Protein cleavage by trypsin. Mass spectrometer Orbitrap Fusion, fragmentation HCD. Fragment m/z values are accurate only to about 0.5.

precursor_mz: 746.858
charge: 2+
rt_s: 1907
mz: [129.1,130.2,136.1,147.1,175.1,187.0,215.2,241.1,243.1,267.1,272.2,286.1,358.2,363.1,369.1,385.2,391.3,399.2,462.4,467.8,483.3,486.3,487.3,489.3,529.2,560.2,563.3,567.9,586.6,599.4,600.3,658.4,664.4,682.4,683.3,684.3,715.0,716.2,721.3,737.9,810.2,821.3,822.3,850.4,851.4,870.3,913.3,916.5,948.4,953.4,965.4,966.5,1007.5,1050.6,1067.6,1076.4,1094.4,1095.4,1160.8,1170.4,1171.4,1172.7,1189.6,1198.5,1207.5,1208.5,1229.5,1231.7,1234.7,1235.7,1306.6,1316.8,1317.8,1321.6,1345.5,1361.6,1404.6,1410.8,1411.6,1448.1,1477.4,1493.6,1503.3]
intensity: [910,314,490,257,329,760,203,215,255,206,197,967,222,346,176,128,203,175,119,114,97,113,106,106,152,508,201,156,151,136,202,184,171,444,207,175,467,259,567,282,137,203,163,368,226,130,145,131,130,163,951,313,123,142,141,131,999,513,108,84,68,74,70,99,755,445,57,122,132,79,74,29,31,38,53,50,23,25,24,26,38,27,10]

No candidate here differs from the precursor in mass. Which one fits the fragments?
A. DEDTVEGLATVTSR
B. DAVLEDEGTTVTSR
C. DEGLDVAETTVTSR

B

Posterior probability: 0.99
Explained peaks: y1 +R = 175.1, y3 +TS = 363.1, y5 +TV = 563.3, y6 +T = 664.4, y7 +G = 721.3, y8 +E = 850.4, y9 +D = 965.4, y9^2+ = 483.3, y10 +E = 1094.4, y11 +L = 1207.5, y12 +V = 1306.6, b2 +DA = 187.0, b3 +V = 286.1, b4 +L = 399.2, y9-17 = 948.4, y10-18 = 1076.4, y11-18 = 1189.6, parent-18^2+ = 737.9, y8 iso1 = 851.4, y9 iso1 = 966.5, y10 iso1 = 1095.4, y11 iso1 = 1208.5